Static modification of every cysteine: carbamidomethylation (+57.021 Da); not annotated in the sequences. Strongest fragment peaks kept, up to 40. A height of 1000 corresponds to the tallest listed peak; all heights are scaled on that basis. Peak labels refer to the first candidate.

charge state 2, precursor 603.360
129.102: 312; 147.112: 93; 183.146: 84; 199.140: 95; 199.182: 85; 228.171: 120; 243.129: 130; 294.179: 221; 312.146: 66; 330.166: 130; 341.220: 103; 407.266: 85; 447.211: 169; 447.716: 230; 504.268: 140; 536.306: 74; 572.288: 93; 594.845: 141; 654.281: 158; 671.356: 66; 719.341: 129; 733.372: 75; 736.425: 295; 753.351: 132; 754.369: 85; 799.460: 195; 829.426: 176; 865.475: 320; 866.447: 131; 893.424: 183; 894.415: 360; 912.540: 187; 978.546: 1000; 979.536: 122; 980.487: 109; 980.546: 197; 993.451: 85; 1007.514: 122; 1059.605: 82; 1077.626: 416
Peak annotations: y(1) 147.112; y(2) 294.179; y(3) 407.266; y(4) 536.306; y(6) 736.425; y(7) 865.475; y(8) 978.546; y(9) 1077.626; b(2) 228.171; b(7) 799.460; b(8) 912.540; b(9) 1059.605; y(1)-H2O 129.102; p-NH3²⁺ 594.845; internal LES 330.166
Proposed peptide: KVLESIEIFK, probability 0.99
PTMs: none
Chemical formula: C57H96N12O16
Intensity explained: 52%
Bond coverage: 8 of 9
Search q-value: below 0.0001
Measured neutral mass: 1204.705 Da
Residues whose order the peaks leave open: S5-I6

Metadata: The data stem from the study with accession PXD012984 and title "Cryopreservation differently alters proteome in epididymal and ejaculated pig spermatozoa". Derived from Sus scrofa domesticus. Sample conditions: material: spermatozoa. Enzyme used for proteolysis: trypsin. The mass spectrometer was TripleTOF 5600.